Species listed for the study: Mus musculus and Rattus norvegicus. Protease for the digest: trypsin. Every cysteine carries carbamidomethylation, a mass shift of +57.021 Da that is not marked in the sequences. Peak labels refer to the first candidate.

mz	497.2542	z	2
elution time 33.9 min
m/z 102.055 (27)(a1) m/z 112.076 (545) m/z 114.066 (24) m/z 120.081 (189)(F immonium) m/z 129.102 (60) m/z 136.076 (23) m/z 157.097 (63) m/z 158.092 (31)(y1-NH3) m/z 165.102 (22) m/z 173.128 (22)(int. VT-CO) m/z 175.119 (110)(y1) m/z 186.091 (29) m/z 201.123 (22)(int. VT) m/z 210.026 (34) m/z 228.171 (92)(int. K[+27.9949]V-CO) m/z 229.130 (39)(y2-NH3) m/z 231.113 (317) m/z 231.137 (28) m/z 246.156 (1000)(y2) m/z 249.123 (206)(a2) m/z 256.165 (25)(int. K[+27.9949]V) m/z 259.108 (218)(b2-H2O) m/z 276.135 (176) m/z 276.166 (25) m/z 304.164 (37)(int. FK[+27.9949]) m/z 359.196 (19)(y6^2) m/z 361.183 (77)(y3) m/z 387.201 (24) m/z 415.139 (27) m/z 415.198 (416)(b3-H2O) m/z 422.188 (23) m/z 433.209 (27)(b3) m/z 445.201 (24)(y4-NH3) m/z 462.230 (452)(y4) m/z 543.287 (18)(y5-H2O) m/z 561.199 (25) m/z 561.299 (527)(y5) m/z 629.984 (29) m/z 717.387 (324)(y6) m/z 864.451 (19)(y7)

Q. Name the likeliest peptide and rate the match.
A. EFK[+27.9949]VTDAR
Conf.: fairly high